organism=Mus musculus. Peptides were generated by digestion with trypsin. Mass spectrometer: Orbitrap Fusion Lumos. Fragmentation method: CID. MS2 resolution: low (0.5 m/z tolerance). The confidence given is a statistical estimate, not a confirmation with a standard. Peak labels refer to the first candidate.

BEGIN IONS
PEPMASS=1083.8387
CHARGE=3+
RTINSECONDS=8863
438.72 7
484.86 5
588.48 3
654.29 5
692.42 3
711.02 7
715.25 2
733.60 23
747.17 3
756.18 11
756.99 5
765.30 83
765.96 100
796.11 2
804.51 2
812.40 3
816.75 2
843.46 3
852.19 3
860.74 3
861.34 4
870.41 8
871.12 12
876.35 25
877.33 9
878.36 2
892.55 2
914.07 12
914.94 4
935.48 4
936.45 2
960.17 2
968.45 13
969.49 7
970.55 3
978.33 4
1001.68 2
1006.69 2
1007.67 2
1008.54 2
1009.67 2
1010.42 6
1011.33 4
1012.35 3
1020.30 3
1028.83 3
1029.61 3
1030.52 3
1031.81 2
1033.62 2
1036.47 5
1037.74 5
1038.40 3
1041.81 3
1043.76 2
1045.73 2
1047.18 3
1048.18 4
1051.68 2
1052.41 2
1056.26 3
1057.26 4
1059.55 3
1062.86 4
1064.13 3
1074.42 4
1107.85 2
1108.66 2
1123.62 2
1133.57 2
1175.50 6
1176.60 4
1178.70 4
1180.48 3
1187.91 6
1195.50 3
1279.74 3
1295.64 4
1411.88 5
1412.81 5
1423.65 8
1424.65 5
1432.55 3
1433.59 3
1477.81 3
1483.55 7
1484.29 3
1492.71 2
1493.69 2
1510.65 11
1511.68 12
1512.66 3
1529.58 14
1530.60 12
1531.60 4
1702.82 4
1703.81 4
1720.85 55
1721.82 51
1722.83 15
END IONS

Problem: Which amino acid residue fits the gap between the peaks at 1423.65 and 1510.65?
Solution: They sit 87.00 apart, and that matches serine (S) (residue mass 87.03).

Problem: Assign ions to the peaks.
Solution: 876.35 (y7), 1074.42 (y9), 1175.50 (y10), 1432.55 (y12), 1529.58 (y13), 765.30 (y13++), 870.41 (y15++), 914.07 (y16++), 1064.13 (y19++), 692.42 (b4), 935.48 (b6), 1036.47 (b7), 1123.62 (b8), 1295.64 (b10), 1423.65 (b11), 1510.65 (b12), 1720.85 (b14), 1511.68 (y13-H2O), 1492.71 (b12-H2O), 1702.82 (b14-H2O), 756.18 (y13-H2O++ or b12++), 877.33 (y7 13C), 936.45 (b6 13C), 1176.60 (y10 13C), 1424.65 (b11 13C), 1433.59 (y12 13C), 1512.66 (y13-H2O 13C), 1530.60 (y13 13C), 1721.82 (b14 13C)

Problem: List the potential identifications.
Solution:
1. (tmt)-YSLVDQTSGDQSPLPPC(cam)TPTPPC(cam)AEM(ox)R - near certain

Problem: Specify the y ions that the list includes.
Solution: y7, y9, y10, y12, y13, y15, y16 and y19.

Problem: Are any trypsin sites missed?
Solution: None.

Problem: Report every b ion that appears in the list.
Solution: b4, b6, b7, b8, b10, b11, b12 and b14.